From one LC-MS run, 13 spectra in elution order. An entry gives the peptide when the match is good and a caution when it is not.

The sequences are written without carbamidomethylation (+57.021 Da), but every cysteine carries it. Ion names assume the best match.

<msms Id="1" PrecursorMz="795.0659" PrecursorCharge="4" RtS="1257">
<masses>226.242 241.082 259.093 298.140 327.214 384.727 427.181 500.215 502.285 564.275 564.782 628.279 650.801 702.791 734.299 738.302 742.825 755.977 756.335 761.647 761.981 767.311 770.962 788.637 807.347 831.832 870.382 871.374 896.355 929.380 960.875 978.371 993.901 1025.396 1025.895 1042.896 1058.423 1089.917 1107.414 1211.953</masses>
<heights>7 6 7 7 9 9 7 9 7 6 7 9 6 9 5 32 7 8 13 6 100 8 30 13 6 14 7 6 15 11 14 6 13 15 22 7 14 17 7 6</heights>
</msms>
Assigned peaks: b7-NH3(2+) 427.181, b8(2+) 500.215, y4 502.285, b5 628.279, y12(2+) 702.791, b6 756.335, y13(2+) 767.311, y14(2+) 831.832, b7 870.382, y15(2+) 896.355, y16(2+) 960.875, y17(2+) 1025.396, y17(2+) M+1 1025.895, y18(2+) 1089.917
Sequence: RQNNDQNEEEEEEEEEEDGNNN[+0.9840]GNRR
Confidence in the match: more likely than not, 70%
Lower-ranked matches: RQNNDQNEEEEEEEEEEDGN[+0.9840]NNGNRR - less likely, 10%; RQNNDQNEEEEEEEEEEDGNN[+0.9840]NGNRR - less likely, 5%; none of these - less likely, 15%
These differ only in where the modification sits.

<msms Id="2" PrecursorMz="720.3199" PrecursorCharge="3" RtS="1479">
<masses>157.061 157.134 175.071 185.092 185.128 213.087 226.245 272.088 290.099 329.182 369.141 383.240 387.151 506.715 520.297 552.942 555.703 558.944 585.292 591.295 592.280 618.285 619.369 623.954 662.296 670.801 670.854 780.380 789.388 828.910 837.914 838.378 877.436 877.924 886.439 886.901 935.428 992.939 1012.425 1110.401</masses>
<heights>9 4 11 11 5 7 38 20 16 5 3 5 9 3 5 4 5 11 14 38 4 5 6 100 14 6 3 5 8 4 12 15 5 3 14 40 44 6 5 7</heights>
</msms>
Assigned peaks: b2-H2O 157.061, b2 175.071, PS internal 185.092, DP internal 213.087, b3-H2O 272.088, b3 290.099, b4-H2O 369.141, y3 383.240, b4 387.151, y4 520.297, y5 619.369, y18(3+) 623.954, y19(3+) 662.296, y16-H3PO4(2+) 789.388, y17-H3PO4(2+) 837.914, y16(2+) 838.378, y18-H3PO4(2+) 886.439, y17(2+) 886.901, y18(2+) 935.428, y19(2+) 992.939
Sequence: SSDPPPSSSSSSS[+79.9663]GNVVHHVK
Confidence in the match: less likely, 20%
Lower-ranked matches: SSDPPPSSSSSS[+79.9663]SGNVVHHVK - less likely, 20%; SSDPPPSSSSS[+79.9663]SSGNVVHHVK - less likely, 15%; SSDPPPSSSS[+79.9663]SSSGNVVHHVK - less likely, 10%; none of these - less likely, 35%
These differ only in where the modification sits.

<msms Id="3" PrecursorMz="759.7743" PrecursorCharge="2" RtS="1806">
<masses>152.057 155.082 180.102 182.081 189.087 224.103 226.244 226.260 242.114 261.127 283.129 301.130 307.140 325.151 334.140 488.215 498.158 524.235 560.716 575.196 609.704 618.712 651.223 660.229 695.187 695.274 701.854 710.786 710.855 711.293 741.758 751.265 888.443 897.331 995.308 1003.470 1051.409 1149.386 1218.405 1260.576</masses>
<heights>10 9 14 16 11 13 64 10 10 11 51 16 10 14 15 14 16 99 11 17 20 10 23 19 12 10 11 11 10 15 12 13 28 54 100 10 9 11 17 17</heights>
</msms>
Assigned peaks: PG internal 155.082, y1 182.081, ST internal 189.087, PGS-H2O internal 224.103, PGS internal 242.114, y2 283.129, b2 301.130, b8(2+) 498.158, y5 524.235, y11-H3PO4(2+) 560.716, b10(2+) 575.196, y11(2+) 609.704, b11(2+) 618.712, b12-H2O(2+) 660.229, b6-H3PO4 695.274, parent-H3PO4(2+) 710.786, parent-H3PO4(2+) M+1 711.293, parent-NH3(2+) 751.265, b8-H3PO4 897.331, b8 995.308, b10-H3PO4 1051.409, b10 1149.386, y11 1218.405
Sequence: YHGHS[+79.9663]MSDPGSTY
Confidence in the match: more likely than not, 70%
Lower-ranked matches: YHGHSMS[+79.9663]DPGSTY - less likely, 30%
These differ only in where the modification sits.

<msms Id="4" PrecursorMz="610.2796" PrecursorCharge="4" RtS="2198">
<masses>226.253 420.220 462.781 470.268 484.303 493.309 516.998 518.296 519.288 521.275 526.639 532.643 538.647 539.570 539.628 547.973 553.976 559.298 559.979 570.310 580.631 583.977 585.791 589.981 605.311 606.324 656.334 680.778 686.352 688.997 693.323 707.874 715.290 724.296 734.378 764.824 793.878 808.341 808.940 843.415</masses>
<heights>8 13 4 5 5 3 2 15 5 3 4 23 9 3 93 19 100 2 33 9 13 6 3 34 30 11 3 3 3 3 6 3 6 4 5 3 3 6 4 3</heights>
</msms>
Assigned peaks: y4 420.220, y5 519.288, y6 606.324, b13(2+) 680.778, b14-H2O(2+) 715.290, b14(2+) 724.296, y7 734.378, b15-H2O(2+) 764.824, b16-H2O(2+) 808.341
Sequence: TKGNN[+0.9840]GDVHS[+79.9663]PTASVSAQSVSSAR
Confidence in the match: more likely than not, 70%
Lower-ranked matches: TKGN[+0.9840]NGDVHS[+79.9663]PTASVSAQSVSSAR - less likely, 15%; none of these - less likely, 15%

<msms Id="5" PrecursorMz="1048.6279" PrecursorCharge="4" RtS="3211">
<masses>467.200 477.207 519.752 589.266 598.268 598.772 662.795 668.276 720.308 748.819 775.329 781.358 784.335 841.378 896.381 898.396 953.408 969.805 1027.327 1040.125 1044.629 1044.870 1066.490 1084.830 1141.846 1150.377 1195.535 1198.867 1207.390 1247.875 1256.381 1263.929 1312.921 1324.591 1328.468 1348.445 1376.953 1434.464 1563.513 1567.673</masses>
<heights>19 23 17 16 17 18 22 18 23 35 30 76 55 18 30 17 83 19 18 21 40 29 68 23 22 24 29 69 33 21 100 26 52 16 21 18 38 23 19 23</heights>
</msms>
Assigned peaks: b6 467.200, b12(2+) 477.207, b14-H2O(2+) 589.266, b14(2+) 598.268, b14(2+) M+1 598.772, b15(2+) 662.795, b9 668.276, b16(2+) 720.308, b17(2+) 748.819, b18-H2O(2+) 775.329, b10 781.358, b18(2+) 784.335, b11 896.381, b20(2+) 898.396, b12 953.408, b13 1066.490, y18(2+) 1141.846, b14 1195.535, y19(2+) 1198.867, y20-H3PO4(2+) 1207.390, y20-NH3(2+) 1247.875, y20(2+) 1256.381, y21-H3PO4(2+) 1263.929, y21(2+) 1312.921, b15 1324.591, y22(2+) 1348.445, y23(2+) 1376.953, y24(2+) 1434.464, y26(2+) 1563.513, b18 1567.673
Sequence: SGGGHAGSGLN[+0.9840]GIEEDGALDNDDDDDDDDDDS[+79.9663]EM[+15.9949]ENRDR
Confidence in the match: highly likely, 90%
Calculated monoisotopic mass: 4190.4796 Da

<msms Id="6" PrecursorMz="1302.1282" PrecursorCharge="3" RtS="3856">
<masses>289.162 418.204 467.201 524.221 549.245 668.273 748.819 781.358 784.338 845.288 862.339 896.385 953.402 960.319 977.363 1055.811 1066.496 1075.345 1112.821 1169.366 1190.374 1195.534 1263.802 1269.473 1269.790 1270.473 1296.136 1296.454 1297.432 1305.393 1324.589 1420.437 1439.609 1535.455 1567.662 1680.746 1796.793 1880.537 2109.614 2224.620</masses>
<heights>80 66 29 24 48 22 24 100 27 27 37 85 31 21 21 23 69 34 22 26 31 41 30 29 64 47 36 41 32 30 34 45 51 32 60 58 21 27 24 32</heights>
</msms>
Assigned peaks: y2 289.162, y3 418.204, b6 467.201, b7 524.221, y4 549.245, b9 668.273, b17(2+) 748.819, b10 781.358, b18(2+) 784.338, y6 845.288, y7-H3PO4 862.339, b11 896.385, b12 953.402, y7 960.319, y8-H3PO4 977.363, b13 1066.496, y8 1075.345, y18(2+) 1112.821, y19(2+) 1169.366, y9 1190.374, b14 1195.534, parent-H3PO4(3+) 1269.473, parent-H2O(3+) 1296.136, parent-NH3(3+) 1296.454, y10 1305.393, b15 1324.589, y11 1420.437, b16 1439.609, y12 1535.455, b18 1567.662, b19 1680.746, y15 1880.537, y17 2109.614, y18 2224.620
Sequence: SGGGHAGSGLN[+0.9840]GIEEDGALDNDDDDDDDDDDS[+79.9663]EMENR
Confidence in the match: highly likely, 90%
Calculated monoisotopic mass: 3903.3566 Da

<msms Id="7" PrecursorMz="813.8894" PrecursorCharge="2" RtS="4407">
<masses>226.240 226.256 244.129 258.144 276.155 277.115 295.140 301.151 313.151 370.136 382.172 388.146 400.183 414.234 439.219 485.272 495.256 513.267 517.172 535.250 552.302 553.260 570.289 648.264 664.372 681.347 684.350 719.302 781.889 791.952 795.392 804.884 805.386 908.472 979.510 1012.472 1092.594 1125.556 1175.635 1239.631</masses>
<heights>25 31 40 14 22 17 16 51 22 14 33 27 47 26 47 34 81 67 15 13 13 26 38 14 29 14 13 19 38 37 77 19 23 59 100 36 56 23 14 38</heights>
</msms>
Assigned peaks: y2-H2O 258.144, y2 276.155, b4-H2O 370.136, b4 388.146, y3 439.219, b5-H2O 517.172, y4 552.302, b6 648.264, y5 681.347, y11(2+) 684.350, b7 719.302, parent-CH4SO(2+) 781.889, y6 795.392, parent-H2O(2+) 804.884, parent-H2O(2+) M+1 805.386, y7 908.472, y8 979.510, y9 1092.594, y10-CH4SO 1175.635, y10 1239.631
Sequence: SN[+0.9840]GQM[+15.9949]LAINEIYEK
Confidence in the match: almost certain, 98%
Calculated monoisotopic mass: 1625.7607 Da | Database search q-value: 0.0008

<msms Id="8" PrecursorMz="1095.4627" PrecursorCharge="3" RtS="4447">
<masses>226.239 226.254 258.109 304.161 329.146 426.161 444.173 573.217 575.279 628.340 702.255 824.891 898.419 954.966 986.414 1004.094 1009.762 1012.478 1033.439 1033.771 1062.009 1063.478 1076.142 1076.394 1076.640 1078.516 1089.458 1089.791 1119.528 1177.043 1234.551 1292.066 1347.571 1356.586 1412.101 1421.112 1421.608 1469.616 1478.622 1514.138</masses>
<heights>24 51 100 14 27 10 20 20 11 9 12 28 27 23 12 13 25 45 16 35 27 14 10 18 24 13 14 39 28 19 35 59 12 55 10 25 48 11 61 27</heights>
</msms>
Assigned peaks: b3 258.109, y2 304.161, b4 329.146, b5-H2O 426.161, b5 444.173, b6 573.217, y5 575.279, b7 702.255, y14(2+) 824.891, y15(2+) 898.419, y16(2+) 954.966, y26(3+) 1009.762, y17(2+) 1012.478, y27(3+) 1033.439, y27(3+) M+1 1033.771, y18(2+) 1062.009, parent-H2O(3+) 1089.458, parent-NH3(3+) 1089.791, y19(2+) 1119.528, y20(2+) 1177.043, y21(2+) 1234.551, y22(2+) 1292.066, y23-H2O(2+) 1347.571, y23(2+) 1356.586, y24-H2O(2+) 1412.101, y24(2+) 1421.112, y24(2+) M+1 1421.608, y25-H2O(2+) 1469.616, y25(2+) 1478.622, y26(2+) 1514.138
Sequence: DAAADEEDDDDVDLFGEETEEEKK[+14.0157]AAEER
Confidence in the match: less likely, 35%
Lower-ranked matches: DAAADEEDDDDVDLFGEETEEEK[+14.0157]KAAEER - less likely, 35%; none of these - less likely, 30%
These differ only in where the modification sits.

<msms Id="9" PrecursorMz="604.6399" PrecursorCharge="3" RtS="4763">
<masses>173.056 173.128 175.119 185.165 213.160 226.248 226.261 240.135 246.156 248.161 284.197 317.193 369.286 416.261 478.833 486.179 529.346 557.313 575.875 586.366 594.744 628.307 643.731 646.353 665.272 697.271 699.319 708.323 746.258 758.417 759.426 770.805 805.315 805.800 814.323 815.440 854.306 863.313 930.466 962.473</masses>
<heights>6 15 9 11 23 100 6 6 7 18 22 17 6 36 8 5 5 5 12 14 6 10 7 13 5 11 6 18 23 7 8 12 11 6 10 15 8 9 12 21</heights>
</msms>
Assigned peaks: y1 175.119, a2 185.165, b2 213.160, y2 246.156, b3 284.197, y3 317.193, y4 416.261, y5 529.346, b5 557.313, y6 586.366, y14(2+) 628.307, y15-H2O(2+) 699.319, y15(2+) 708.323, y8 758.417, y9 815.440, y10 930.466
Sequence: VLAICGPGNN[+0.9840]GGDGLVAAR
Confidence in the match: almost certain, 98%
Calculated monoisotopic mass: 1810.8996 Da | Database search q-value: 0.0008

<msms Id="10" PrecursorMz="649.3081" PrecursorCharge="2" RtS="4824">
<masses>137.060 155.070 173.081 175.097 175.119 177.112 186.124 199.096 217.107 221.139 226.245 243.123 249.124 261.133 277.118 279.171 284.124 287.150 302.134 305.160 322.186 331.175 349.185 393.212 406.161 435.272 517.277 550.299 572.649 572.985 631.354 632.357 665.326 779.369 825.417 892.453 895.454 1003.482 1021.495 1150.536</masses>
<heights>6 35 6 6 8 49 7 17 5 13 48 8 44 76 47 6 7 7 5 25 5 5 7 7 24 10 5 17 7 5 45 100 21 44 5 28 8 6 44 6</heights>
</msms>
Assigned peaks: y1 175.119, a2 249.124, b2 277.118, y2-NH3 305.160, y2 322.186, b3 406.161, y3 435.272, y4 550.299, y5 665.326, y6 779.369, y7 892.453, y8-H2O 1003.482, y8 1021.495, y9 1150.536
Sequence: FEELNN[+0.9840]DLFR
Confidence in the match: almost certain, 98%
Calculated monoisotopic mass: 1296.5986 Da | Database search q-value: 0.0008

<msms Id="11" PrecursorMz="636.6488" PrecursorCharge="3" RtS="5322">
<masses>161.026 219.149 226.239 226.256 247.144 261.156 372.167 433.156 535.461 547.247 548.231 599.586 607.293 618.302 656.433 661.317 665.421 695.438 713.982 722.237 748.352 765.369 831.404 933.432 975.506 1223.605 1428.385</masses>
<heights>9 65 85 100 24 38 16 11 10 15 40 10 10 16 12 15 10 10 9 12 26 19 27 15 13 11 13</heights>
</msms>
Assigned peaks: a2 219.149, b2 247.144, y2 261.156, YAH internal 372.167, y5 548.231, b5 618.302, y6 661.317, y7 748.352, b6 765.369, y15(2+) 831.404, y9 933.432, b8 975.506
Sequence: FVYAHFPINASIDGN[+0.9840]NK
Confidence in the match: highly likely, 95%
Calculated monoisotopic mass: 1906.9214 Da | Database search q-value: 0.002

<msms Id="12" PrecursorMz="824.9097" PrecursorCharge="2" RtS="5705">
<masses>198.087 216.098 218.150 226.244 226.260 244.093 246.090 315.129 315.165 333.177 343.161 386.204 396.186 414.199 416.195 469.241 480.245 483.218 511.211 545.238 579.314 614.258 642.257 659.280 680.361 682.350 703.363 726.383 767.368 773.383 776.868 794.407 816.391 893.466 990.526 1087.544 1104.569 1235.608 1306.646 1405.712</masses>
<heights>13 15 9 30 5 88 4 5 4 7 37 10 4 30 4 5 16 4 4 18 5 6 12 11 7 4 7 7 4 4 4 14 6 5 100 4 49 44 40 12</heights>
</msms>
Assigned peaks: a2 216.098, y2 218.150, b2 244.093, MN internal 246.090, a3 315.165, y3 333.177, b3 343.161, a4 386.204, b4-H2O 396.186, b4 414.199, VAMN internal 416.195, y4 480.245, b5 545.238, y5 579.314, b6-NH3 642.257, b6 659.280, y6 680.361, y13(2+) 703.363, y7 794.407, parent-NH3(2+) 816.391, y8 893.466, y9 990.526, y10-NH3 1087.544, y10 1104.569, y11 1235.608, y12 1306.646, y13 1405.712
Sequence: N[+0.9840]QVAMNPVNTVFDAK
Confidence in the match: highly likely, 90%
Lower-ranked matches: NQ[+0.9840]VAMNPVNTVFDAK - less likely, 5%
These differ only in where the modification sits.
Calculated monoisotopic mass: 1647.7927 Da | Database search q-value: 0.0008

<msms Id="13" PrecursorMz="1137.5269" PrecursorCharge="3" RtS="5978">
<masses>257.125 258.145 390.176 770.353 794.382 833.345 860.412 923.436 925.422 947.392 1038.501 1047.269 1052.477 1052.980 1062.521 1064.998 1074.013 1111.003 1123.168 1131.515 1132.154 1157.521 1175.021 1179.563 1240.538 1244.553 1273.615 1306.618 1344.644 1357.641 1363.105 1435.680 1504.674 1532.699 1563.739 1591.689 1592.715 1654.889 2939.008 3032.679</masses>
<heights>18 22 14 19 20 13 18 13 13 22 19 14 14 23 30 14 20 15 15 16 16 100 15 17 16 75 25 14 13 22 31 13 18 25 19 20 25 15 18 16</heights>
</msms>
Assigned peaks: QQ internal 257.125, b3 258.145, FNQ internal 390.176, b7 794.382, y7 833.345, y8 947.392, y18(2+) 1052.477, y18(2+) M+1 1052.980, parent-NH3(3+) 1131.515, y10 1157.521, y11 1244.553, b11 1306.618, y12 1357.641, y13 1504.674
Sequence: SAVFNQFQQQQQQQQSM[+15.9949]LSPINTSFSS[+79.9663]PK selected as M+1
Confidence in the match: more likely than not, 65%
Lower-ranked matches: SAVFNQFQQQQQQQQSM[+15.9949]LSPINTSFS[+79.9663]SPK selected as M+1 - less likely, 15%; SAVFNQFQQQQQQQQSM[+15.9949]LSPINTS[+79.9663]FSSPK selected as M+1 - less likely, 5%; none of these - less likely, 15%
These differ only in where the modification sits.

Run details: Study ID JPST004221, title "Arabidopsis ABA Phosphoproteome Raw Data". The sample was obtained from Arabidopsis thaliana. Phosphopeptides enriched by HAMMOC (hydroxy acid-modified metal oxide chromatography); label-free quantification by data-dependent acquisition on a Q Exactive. Conditions of this sample: strain: Col-0; genotype: wild type; material: root; treatment: abscisic acid (ABA); dose: 50 µM; time: 0 min; extract: phosphopeptide enrichment (HAMMOC). Protein cleavage by trypsin. Instrument: Q Exactive, HCD.